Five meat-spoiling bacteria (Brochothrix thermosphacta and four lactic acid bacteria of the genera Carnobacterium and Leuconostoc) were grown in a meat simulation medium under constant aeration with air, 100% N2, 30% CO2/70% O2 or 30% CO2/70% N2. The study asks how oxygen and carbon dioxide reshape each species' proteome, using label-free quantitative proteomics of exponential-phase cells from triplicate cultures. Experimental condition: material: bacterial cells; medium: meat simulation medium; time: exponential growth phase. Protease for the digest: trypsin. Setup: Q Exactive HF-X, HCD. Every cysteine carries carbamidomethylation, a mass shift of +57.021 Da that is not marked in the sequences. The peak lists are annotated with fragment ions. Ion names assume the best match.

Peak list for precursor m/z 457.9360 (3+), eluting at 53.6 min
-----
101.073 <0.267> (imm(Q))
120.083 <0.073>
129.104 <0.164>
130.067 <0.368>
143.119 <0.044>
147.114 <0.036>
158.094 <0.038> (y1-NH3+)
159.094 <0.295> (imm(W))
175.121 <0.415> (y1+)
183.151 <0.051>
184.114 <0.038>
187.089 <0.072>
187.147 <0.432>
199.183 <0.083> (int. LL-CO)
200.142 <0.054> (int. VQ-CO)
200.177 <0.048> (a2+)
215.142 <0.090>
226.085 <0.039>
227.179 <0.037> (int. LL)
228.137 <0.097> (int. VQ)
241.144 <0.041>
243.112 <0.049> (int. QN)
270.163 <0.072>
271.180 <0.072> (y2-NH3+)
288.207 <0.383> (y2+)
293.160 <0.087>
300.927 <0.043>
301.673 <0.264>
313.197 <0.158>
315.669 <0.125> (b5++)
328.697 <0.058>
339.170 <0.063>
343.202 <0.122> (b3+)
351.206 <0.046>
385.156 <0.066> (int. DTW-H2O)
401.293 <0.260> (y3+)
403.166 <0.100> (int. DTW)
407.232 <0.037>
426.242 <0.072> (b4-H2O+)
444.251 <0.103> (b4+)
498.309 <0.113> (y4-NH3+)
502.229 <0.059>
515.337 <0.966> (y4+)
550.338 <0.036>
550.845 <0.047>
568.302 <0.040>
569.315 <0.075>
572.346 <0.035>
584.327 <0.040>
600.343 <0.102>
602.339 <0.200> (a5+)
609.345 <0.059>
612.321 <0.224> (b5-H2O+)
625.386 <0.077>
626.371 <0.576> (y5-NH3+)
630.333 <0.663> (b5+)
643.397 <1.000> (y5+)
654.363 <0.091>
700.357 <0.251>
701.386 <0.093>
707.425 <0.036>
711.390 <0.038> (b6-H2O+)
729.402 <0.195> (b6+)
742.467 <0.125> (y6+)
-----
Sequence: KVDTWVQNLLR 0.99
Elemental formula: C62H102N18O17
Precursor error: +13.9 ppm
Share of listed intensity explained: 67%
Bonds covered: 8 of 10
Neutral mass: 1370.786 Da